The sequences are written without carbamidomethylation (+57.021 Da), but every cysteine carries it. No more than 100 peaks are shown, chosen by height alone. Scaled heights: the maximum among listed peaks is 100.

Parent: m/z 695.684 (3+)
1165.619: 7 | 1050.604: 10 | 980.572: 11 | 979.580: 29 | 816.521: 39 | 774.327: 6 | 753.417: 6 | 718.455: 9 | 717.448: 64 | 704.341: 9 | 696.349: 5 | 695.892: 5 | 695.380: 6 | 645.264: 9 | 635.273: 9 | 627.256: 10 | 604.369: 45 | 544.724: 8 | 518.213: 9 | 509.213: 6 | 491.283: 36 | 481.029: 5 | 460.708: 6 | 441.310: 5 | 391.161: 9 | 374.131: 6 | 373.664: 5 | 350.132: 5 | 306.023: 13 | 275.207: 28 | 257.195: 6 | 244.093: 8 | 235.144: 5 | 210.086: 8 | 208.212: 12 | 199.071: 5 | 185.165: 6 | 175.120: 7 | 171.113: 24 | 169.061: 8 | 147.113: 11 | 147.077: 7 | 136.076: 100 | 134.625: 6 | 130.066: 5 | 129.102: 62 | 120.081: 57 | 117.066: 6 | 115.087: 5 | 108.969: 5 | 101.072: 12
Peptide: [+42.0106]-GQKCEFQDAYVLLSEKK (0.85); alternatively other (0.15)
Formula: C92H145N23O30S; Share of listed intensity explained: 76%; Bonds covered: 10 of 16; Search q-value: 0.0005; Protein: 60 kDa heat shock protein, mitochondrial (HSPD1, P10809); Species: Homo sapiens; Neutral mass: 2084.030 Da; Order taken from the database: G1-E5, F6-Q7, S14-E15
Assigned peaks: 101.072 immonium Q; 120.081 immonium F; 129.102 y1-H2O; 136.076 immonium Y; 147.113 y1; 210.086 b2-H2O; 244.093 int(QD); 257.195 y2-H2O; 275.207 y2; 350.132 int(DAY); 391.161 int(FQD); 460.708 b7++; 491.283 y4; 509.213 b8-H2O++; 518.213 b8++; 544.724 b9-H2O++; 604.369 y5; 627.256 b5-H2O; 635.273 b10++; 645.264 b5; 717.448 y6; 718.455 y6 isotope; 774.327 b6-H2O; 816.521 y7; 979.580 y8; 1050.604 y9

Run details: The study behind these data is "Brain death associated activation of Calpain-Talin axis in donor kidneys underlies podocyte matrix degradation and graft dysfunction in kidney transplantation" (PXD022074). The specimen is from Homo sapiens. Biopsies homogenised in RIPA with inhibitors; pools of five per outcome separated by SDS-PAGE, lanes cut into horizontal slices, in-gel reduction, alkylation and trypsin digestion; nano-UHPLC-MS/MS on Q Exactive HF, label-free. Sample conditions: run type: fraction series; material: kidney cortex biopsy, pooled; fraction: gel slice 12. Proteins were proteolysed with trypsin. Instrument of acquisition: Q Exactive HF.